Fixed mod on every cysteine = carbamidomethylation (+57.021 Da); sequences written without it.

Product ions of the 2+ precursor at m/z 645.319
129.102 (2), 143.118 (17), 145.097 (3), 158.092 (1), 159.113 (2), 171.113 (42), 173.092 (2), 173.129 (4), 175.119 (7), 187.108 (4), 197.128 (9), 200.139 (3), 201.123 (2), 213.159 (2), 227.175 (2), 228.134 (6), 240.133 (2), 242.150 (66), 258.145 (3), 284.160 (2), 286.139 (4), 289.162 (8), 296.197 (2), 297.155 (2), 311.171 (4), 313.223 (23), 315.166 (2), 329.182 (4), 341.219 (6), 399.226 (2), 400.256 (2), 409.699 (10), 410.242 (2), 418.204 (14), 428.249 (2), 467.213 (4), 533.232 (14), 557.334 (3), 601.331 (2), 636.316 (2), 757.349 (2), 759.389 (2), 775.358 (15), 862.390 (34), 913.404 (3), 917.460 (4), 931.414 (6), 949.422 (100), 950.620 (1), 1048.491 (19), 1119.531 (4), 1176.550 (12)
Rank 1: LGAVSSEIDEGGR - very strong, 99%
Molecular formula: C52H88N16O22
Intensity explained: 85%
Cleavages seen: 10 of 12
Precursor neutral mass: 1288.623 Da
Stretches of unproven order: E7-I8
Peak assignments:
  143.118 a2
  158.092 y1-NH3
  159.113 internal VS-CO
  171.113 b2
  175.119 y1
  187.108 internal VS
  228.134 internal GAV
  240.133 internal AVS-H2O
  242.150 b3
  258.145 internal AVS
  289.162 y3
  313.223 a4
  315.166 internal GAVS
  341.219 b4
  400.256 a5
  410.242 b5-H2O
  418.204 y4
  428.249 b5
  533.232 y5
  636.316 precursor-H2O++
  757.349 y7-H2O
  775.358 y7
  862.390 y8
  931.414 y9-H2O
  949.422 y9
  1048.491 y10
  1119.531 y11
  1176.550 y12

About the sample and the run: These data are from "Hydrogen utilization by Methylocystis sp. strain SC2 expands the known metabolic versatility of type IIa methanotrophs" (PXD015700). The sample was obtained from Methylocystis hydrogenophila. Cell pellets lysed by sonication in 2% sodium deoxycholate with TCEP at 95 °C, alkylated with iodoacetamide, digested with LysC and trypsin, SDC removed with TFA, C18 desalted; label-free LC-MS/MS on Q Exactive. Sample details: strain: SC2; material: cells. Peptides were produced with trypsin as the protease. Analysis was carried out on Q Exactive.